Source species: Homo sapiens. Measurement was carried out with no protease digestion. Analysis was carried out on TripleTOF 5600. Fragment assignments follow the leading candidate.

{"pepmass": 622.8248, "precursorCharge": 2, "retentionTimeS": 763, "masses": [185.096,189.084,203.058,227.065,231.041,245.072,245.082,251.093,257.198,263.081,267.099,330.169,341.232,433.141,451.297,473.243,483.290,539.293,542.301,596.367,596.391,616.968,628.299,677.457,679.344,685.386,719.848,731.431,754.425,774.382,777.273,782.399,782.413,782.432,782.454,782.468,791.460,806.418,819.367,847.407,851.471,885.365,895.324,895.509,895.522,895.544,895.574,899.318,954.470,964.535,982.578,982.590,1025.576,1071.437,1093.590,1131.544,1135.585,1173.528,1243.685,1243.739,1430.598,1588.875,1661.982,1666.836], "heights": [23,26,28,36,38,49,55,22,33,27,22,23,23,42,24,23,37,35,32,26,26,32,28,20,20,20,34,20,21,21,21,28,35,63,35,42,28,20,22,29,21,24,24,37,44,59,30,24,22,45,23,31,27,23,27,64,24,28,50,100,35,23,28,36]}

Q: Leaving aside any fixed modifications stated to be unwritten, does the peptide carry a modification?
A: No modification to report.

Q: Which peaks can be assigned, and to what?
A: 245.072: y2-H2O; 263.081: y2; 596.367: b6; 782.432: b8; 819.367: y8; 895.522: b9; 964.535: b10-H2O; 982.578: b10; 1093.590: b11-H2O; 1131.544: y11

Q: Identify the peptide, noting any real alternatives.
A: IPKSAVGELSED (99%)